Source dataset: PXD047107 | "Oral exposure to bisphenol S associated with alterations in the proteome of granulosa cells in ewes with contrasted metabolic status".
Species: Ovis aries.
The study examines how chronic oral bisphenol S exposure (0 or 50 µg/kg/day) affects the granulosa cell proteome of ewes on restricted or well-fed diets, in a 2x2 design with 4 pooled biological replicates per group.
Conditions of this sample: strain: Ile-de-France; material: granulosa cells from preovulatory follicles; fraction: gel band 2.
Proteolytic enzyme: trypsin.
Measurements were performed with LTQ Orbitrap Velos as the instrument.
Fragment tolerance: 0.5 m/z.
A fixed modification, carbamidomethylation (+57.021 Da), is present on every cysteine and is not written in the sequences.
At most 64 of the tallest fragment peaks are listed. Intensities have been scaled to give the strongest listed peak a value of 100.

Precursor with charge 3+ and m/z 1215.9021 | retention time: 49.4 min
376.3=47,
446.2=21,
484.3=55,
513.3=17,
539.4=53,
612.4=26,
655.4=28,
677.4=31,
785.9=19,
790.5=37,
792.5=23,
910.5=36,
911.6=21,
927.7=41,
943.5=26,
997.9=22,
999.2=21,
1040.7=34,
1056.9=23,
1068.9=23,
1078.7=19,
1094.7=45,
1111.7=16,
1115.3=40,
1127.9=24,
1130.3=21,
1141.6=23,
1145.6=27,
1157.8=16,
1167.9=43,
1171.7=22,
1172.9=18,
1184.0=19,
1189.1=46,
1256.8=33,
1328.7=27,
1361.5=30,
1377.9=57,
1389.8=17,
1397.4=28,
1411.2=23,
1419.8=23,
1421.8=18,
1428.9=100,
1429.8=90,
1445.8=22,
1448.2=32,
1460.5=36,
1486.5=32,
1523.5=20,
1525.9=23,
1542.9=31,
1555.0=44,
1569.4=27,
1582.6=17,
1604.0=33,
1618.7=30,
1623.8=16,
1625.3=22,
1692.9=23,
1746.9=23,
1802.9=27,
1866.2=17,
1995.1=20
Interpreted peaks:
* 376.3 = y3+
* 539.4 = y4+
* 790.5 = y6+
* 927.7 = y7+
* 1040.7 = y8+
* 1111.7 = y9+
* 1377.9 = y11+
* 1623.8 = y13+
* 1460.5 = y24++
* 484.3 = b4+
* 612.4 = b5+
* 1127.9 = b9+
* 1256.8 = b10+
* 1692.9 = b14+
* 1094.7 = y9-NH3+
* 1419.8 = b24-H2O++
* 1428.9 = b12+ or b24++
Peptide: LRVDKNSWQEGDTYACVVM[+15.9949]HEALHNHYTQK, 99%
Mods: oxidation on M19
Mass error: -1.2 ppm
Bonds covered: 14 of 29
Order not shown by the fragments: L1-D4, S7-Q9, G11-Y14, A15-V17, V18-M19, H20-E21, N25-H26, T28-K30